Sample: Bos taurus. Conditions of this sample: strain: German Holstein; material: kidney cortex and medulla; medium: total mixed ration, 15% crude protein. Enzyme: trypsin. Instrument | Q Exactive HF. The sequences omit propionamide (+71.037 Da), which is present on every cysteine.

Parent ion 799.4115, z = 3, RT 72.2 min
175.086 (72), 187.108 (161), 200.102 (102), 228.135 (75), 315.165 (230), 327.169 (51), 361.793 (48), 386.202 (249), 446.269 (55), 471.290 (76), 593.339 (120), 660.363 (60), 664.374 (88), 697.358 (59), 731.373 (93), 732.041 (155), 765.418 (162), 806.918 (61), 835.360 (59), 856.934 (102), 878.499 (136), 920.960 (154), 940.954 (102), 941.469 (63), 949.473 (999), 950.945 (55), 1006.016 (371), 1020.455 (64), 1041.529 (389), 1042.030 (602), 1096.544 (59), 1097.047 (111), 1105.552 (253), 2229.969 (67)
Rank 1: SVQALGQTFARDEDLTAFLASR (99%)
Modifications: none | Chemical formula: C104H166N30O35 | Calculated monoisotopic mass: 2395.2132 Da | Error: -0.2 ppm | Explained intensity: 83% | Cleavages seen: 12 of 21 | Measured neutral mass: 2395.213 Da | Residues the ladder does not order: S1-V2, T8-A10, R11-D14, L19-R22
Peak identities: 187.108 is b2+; 200.102 is int. QA; 228.135 is int. VQ; 315.165 is b3+; 386.202 is b4+; 446.269 is y4+; 593.339 is y5+; 664.374 is y6+; 697.358 is y12++; 765.418 is y7+; 856.934 is y15++; 878.499 is y8+; 920.960 is y16++; 940.954 is y17-NH3++; 949.473 is y17++; 1006.016 is y18++; 1041.529 is y19++; 1042.030 is y19++ isotope; 1096.544 is y20-H2O++; 1097.047 is y20-NH3++; 1105.552 is y20++